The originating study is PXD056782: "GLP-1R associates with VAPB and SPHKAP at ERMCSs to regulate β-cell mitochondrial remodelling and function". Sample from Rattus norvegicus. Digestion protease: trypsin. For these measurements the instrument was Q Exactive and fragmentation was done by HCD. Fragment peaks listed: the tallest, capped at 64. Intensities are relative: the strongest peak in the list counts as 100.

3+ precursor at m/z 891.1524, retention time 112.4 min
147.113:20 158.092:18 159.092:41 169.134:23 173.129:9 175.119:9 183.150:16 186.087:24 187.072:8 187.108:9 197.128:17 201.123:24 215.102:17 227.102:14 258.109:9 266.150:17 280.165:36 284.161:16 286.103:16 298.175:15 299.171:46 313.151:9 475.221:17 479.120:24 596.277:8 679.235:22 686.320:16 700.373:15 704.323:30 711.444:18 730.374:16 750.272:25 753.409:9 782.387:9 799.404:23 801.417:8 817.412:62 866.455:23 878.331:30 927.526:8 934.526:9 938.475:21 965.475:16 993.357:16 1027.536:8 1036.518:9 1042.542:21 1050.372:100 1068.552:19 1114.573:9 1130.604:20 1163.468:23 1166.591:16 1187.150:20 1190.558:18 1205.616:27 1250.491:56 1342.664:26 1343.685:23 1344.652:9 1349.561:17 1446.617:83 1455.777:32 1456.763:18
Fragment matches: none
Possible sequences: no peptide assigned
Observed mass: 2670.435 Da